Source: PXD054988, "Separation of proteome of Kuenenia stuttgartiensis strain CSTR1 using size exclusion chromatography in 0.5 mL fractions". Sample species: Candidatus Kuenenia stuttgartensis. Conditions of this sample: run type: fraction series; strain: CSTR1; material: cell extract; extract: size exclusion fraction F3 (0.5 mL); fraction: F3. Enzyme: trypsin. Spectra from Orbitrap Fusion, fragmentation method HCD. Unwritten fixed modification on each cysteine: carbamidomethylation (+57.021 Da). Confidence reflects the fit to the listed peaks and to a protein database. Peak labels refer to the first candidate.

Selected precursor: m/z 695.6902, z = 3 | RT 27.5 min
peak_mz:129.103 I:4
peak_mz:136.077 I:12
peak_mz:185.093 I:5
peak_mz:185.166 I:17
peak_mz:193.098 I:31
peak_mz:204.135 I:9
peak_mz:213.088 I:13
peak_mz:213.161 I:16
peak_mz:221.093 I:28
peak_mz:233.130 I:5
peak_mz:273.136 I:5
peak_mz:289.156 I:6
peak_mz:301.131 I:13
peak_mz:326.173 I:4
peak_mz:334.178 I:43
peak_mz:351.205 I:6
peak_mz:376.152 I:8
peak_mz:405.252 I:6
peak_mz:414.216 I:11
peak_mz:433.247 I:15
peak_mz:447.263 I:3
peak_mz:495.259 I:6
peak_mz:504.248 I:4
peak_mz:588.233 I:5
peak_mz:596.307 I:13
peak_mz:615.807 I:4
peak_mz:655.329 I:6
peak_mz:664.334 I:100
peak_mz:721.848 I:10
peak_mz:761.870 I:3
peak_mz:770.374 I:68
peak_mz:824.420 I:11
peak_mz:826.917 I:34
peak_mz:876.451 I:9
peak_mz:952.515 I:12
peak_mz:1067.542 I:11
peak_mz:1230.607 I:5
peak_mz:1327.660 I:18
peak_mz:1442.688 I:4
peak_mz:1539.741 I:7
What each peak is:
- 204.135: y2 +GK
- 351.205: y3 +F
- 495.259: y5 +GS
- 596.307: y6 +T
- 824.420: y8 +EV
- 952.515: y9 +K
- 1067.542: y10 +D
- 1230.607: y11 +Y
- 615.807: y11++
- 1327.660: y12 +P
- 664.334: y12++
- 1442.688: y13 +D
- 721.848: y13++
- 1539.741: y14 +P
- 770.374: y14++
- 826.917: y15++ +L
- 876.451: y16++ +V
- 221.093: b2 +GY
- 334.178: b3 +I
- 433.247: b4 +V
- 129.103: y1-H2O
- 655.329: y12-H2O++
- 193.098: a2
- 405.252: a4
- 185.093: internal PD-CO
- 185.166: internal IV-CO
- 213.088: internal PD
- 213.161: internal IV
- 326.173: internal LPD
- 376.152: internal DPY
- 504.248: internal PYDK
- 588.233: internal PDPYD
- 136.077: immonium Y
Possible identities:
1. GYIVLPDPYDKEVTGSFGK	0.99
Chemical formula: C97H145N21O30; Monoisotopic mass: 2084.0466 Da; Mass error: +1.0 ppm; Intensity explained: 92%; Backbone bonds with an ion: 14 of 18; Source protein: Glutamate synthase (NADPH) large chain (KsCSTR_24380, Q1Q3W5); Residues: 247-265; Observed mass: 2084.049 Da; Residues whose order the peaks leave open: G1-Y2, E12-V13, G15-S16, G18-K19